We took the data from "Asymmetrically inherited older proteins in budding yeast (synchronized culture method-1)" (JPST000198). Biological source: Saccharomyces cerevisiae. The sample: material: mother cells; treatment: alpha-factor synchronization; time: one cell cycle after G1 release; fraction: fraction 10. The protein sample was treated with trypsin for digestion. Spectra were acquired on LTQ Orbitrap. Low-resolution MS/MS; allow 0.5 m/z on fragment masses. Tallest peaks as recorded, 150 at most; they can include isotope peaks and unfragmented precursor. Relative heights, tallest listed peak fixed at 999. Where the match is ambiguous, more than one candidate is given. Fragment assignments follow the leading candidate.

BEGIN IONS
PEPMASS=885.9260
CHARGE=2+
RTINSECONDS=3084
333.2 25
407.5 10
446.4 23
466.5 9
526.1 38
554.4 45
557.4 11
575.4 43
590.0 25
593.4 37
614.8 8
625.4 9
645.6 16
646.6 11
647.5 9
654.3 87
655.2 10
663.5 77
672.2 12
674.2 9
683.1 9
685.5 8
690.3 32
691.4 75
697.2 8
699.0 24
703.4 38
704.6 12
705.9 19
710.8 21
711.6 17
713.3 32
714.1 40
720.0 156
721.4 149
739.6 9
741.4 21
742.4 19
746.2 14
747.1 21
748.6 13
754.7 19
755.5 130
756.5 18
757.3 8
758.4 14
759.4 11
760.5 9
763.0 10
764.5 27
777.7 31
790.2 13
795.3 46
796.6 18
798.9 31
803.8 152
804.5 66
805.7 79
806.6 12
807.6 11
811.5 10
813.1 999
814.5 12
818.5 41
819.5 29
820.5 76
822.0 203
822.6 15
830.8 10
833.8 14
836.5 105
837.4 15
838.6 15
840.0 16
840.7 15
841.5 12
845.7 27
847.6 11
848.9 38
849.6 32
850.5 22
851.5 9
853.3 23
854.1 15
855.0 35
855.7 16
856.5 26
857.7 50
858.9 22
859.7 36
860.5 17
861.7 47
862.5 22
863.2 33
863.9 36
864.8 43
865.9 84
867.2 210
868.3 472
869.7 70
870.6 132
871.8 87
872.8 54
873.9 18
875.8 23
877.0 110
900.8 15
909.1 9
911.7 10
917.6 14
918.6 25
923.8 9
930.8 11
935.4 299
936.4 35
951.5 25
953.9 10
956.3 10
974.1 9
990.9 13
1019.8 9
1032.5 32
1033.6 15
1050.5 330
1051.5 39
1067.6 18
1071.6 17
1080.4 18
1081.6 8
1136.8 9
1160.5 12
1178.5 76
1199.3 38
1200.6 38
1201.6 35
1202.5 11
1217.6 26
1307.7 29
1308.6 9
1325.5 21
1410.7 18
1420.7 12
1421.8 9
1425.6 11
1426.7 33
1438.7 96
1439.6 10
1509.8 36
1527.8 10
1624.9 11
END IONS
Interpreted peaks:
y3+	333.2
y4+	446.4
y5+	593.4
y6+	721.4
y7+	836.5
y8+	951.5
y10+	1217.6
y12++	764.5
b4+	554.4
b5+	691.4
b6+	820.5
b7+	935.4
b8+	1050.5
b9+	1178.5
b10+	1325.5
b11+	1438.7
b11++	720.0
b13++	813.1
y6-H2O+	703.4
y7-H2O+	818.5
y10-NH3+	1200.6
b8-H2O+	1032.5
b10-H2O+	1307.7
b10-H2O++	654.3
b12++ or y12-H2O++	755.5
prec-H2O++	877.0
y6-H2O+ 13C	704.6
y7+ 13C	837.4
b7+ 13C	936.4
b8-H2O+ 13C	1033.6
b8+ 13C	1051.5
y10-NH3+ 13C	1201.6
b11+ 13C	1439.6
Suggested sequence: RSYFHEDDKFIADK, confident, 99%
Mods: none
Precursor mass error: +0.1 ppm
Protein: Triosephosphate isomerase (TPI1, P00942)
Residues: 99-112
Species: Saccharomyces cerevisiae
Order not shown by the fragments: R1-S2, Y3-F4, A12-D13